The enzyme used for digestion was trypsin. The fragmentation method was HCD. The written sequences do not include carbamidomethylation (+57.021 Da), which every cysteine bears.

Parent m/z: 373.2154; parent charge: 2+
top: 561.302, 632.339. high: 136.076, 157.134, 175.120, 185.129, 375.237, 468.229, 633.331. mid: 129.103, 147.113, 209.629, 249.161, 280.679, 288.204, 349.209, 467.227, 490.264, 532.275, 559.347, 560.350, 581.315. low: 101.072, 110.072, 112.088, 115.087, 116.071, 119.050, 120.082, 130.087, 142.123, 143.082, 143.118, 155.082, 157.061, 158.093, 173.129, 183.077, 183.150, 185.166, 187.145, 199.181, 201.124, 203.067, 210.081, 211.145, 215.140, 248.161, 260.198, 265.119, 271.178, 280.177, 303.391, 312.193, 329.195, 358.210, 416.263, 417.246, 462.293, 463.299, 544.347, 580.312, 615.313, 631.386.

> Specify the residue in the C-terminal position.
Arginine, R.

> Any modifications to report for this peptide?
No, there is none to report.

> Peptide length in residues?
Peptide length = 7 residues.

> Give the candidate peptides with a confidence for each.
#1 IAADSLR (confidence 99%)

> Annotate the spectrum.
{"y(1)": 175.120, "y(2)": 288.204, "y(3)": 375.237, "y(4)": 490.264, "y(5)": 561.302, "y(6)": 632.339, "b(2)": 185.129, "y(1)-17": 158.093, "y(2)-17": 271.178, "y(3)-17": 358.210, "y(6)-17": 615.313, "a(2)": 157.134, "int. AA-28": 115.087, "int. AA": 143.082, "int. SL-28": 173.129, "int. SL": 201.124, "int. DS": 203.067, "R-17 immonium": 112.088}